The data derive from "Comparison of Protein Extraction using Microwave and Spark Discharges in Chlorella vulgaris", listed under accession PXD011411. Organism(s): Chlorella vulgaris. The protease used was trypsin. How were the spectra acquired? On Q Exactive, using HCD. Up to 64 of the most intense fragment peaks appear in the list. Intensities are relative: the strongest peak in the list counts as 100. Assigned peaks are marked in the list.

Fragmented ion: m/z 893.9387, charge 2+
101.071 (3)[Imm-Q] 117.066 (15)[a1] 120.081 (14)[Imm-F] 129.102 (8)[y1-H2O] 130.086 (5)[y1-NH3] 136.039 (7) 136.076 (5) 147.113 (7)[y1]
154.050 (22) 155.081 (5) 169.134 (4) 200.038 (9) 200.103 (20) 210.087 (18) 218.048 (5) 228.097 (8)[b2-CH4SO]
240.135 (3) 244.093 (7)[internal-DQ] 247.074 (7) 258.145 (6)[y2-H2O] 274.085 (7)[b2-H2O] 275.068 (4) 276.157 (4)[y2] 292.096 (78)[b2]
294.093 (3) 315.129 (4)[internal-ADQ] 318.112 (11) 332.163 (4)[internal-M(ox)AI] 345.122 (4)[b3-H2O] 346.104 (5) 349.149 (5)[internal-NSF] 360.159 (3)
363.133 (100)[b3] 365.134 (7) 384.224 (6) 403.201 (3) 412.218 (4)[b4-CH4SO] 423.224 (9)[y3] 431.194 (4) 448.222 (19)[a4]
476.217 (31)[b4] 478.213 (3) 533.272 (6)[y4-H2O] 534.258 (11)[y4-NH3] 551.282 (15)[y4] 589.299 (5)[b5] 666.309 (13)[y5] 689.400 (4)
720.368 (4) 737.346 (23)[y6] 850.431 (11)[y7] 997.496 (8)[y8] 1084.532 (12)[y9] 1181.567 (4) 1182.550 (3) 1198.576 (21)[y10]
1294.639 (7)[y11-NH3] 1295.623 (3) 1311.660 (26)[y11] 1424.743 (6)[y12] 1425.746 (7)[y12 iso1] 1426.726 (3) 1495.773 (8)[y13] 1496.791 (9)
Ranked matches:
1) (cam)-SM(ox)AILNSFIADQFEK, 85%
Theoretical neutral mass: 1785.8607 Da
Precursor mass error: +1.2 ppm
Matched intensity: 74%
Backbone bonds with an ion: 13 of 14
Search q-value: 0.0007
Measured neutral mass: 1785.863 Da
Order not shown by the fragments: S1-M2